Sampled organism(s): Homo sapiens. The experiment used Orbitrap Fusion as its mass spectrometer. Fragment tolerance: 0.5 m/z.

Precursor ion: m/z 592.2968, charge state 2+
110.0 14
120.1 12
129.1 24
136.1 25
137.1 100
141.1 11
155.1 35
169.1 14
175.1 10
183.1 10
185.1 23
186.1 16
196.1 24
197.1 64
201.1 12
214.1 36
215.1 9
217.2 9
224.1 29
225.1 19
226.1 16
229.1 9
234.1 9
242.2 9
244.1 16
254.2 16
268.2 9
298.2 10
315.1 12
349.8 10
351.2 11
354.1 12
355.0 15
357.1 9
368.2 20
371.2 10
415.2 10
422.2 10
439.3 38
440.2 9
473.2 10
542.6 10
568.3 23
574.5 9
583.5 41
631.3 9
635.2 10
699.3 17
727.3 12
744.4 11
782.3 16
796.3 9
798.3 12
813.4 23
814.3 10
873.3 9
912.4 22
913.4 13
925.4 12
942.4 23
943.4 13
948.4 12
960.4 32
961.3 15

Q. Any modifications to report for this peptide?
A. The answer is yes: a heavy SILAC label on K10.

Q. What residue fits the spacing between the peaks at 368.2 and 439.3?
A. The gap is 71.1, which matches alanine (A), residue mass 71.0.

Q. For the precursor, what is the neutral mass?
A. The value is 1182.579 Da, the product of (m/z − 1.00728) and 2.

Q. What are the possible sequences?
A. QLENMEANVK[Label:13C(6)15N(2)]
Assignment confidence: near certain
Could also be: none

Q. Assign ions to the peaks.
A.
y1-H2O 137.1
y1 155.1
a2 214.1
b2-H2O 224.1
b2 242.2
y2 254.2
y3-NH3 351.2
b3-NH3 354.1
y3 368.2
b3 371.2
y4-NH3 422.2
y4 439.3
y4 13C 440.2
y5 568.3
prec-H2O++ 583.5
y6 699.3
b6-H2O 727.3
y7-NH3 796.3
b7-H2O 798.3
y7 813.4
y7 13C 814.3
b8-H2O 912.4
y8-NH3 925.4
y8 942.4
y8 13C 943.4

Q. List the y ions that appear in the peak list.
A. y1, y2, y3, y4, y5, y6, y7 and y8.

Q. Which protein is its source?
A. Cyclin-T1 (CCNT1, O60563), residues 406 to 415.

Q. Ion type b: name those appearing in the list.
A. b2 and b3.

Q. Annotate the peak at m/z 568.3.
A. m/z 568.3 is labelled y5, which refers to the last 5 residues (EANVK), charge 1+.